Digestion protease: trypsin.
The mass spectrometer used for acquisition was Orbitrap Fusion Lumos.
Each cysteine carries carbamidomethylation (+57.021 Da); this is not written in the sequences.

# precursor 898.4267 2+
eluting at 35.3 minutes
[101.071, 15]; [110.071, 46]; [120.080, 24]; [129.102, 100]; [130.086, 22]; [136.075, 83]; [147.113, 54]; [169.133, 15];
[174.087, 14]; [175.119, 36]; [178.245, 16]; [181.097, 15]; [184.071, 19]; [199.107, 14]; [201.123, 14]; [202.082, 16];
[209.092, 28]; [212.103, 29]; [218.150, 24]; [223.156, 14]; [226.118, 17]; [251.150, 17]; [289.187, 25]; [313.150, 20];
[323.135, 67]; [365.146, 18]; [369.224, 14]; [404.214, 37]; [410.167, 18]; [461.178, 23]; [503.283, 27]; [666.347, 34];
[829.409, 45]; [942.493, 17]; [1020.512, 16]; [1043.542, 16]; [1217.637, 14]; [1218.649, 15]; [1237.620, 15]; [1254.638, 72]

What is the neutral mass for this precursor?
Applying (m/z − 1.00728) × 2 yields 1794.839 Da.

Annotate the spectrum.
  147.113 y1
  218.150 y2
  289.187 y3
  404.214 y4
  503.283 y5
  666.347 y6
  829.409 y7
  942.493 y8
  1043.542 y9
  1254.638 y11
  129.102 y1-H2O
  130.086 y1-NH3
  201.123 y2-NH3
  1237.620 y11-NH3
  209.092 b2-H2O
  323.135 b3-H2O
  410.167 b4-H2O
  199.107 a2
  313.150 a3
  174.087 internal NS-CO
  184.071 internal NS-H2O
  202.082 internal NS
  212.103 internal PN
  136.075 imm Y

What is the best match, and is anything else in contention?
EPNSNPNTLYYVDAAK
Confidence: 99%
Other contenders: none

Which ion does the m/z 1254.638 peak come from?
The ion observed at m/z 1254.638 is y11. It represents the last 11 residues (PNTLYYVDAAK), charge 1+.

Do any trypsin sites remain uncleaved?
Missed cleavages: none.